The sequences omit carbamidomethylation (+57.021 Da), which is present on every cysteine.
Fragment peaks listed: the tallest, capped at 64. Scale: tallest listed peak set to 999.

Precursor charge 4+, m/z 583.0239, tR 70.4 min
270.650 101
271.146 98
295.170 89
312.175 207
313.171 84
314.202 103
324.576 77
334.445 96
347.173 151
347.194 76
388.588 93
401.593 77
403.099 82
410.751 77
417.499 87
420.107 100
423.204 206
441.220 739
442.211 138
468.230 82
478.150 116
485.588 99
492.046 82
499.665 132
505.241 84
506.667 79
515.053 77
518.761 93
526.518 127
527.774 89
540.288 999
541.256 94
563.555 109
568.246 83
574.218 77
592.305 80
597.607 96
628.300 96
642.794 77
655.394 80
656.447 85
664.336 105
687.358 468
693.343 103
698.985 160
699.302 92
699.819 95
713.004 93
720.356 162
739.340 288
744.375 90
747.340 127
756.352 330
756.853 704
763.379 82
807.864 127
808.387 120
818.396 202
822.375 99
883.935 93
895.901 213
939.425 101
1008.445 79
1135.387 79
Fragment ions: 270.650 y4^2, 312.175 y2, 314.202 b3, 423.204 y3-H2O, 441.220 y3, 540.288 y4, 687.358 y5, 693.343 b6, 739.340 y19^3, 818.396 y6, 1008.445 y17^2
Assignment: ISLLLDPGSFVESDMFVEHR and a calcium ion in place of two protons (+37.947 Da), position not fixed by the fragments (confidence 40%)

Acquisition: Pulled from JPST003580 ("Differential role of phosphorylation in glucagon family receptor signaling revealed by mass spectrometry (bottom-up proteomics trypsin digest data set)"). organism=Homo sapiens. Recorded for this sample: strain: FreeStyle 293-F; material: cells; treatment: biotinylated GCGR agonist; dose: 1 µM; time: 10 min. The digesting enzyme was trypsin.